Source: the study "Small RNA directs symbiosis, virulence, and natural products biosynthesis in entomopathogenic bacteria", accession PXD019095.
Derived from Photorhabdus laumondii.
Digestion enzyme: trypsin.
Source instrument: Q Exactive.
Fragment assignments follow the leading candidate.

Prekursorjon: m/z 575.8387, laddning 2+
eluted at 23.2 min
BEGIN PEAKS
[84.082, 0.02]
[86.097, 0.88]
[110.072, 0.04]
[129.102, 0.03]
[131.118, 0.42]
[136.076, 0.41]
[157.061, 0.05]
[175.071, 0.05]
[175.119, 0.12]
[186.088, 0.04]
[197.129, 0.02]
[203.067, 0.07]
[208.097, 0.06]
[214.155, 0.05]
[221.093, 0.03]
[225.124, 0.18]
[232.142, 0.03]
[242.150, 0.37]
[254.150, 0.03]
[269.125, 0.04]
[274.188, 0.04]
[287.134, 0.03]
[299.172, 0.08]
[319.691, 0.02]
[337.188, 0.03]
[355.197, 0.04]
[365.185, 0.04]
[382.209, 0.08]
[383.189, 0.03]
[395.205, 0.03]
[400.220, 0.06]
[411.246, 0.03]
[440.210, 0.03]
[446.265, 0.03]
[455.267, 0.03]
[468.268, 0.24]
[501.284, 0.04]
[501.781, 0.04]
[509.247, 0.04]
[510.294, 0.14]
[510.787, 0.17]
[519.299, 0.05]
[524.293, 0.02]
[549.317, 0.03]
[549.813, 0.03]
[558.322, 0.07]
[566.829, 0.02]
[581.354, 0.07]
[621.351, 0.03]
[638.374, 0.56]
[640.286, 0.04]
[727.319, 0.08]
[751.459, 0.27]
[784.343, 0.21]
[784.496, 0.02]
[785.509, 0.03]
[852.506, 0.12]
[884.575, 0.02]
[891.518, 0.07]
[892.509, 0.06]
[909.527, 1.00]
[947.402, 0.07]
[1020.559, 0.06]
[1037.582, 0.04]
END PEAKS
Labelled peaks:
y1	175.119
y2	274.188
y3	411.246
y4	468.268
y5	581.354
y6	638.374
y6++	319.691
y7	751.459
y8	852.506
y9	909.527
y9++	455.267
y10	1037.582
y10++	519.299
b2	242.150
b3	299.172
b4	400.220
y6-NH3	621.351
y9-H2O	891.518
y9-NH3	892.509
y9-H2O++	446.265
y10-NH3	1020.559
y10-H2O++	510.294
y10-NH3++	510.787
b2-NH3	225.124
b4-H2O	382.209
b4-NH3	383.189
a2	214.155
prec-H2O++	566.829
int. QG	186.088
int. QGT-H2O	269.125
int. QGT	287.134
immonium L/I	86.097
immonium H	110.072
ID: LQGTIGIGHVR
ID confidence: 99%
PTMs: none; Formula: C50H87N17O14; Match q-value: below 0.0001; Protein match: Amidophosphoribosyltransferase (purF, A0A6L9JTY7); Organism: Photorhabdus laumondii; Precursor neutral mass: 1149.663 Da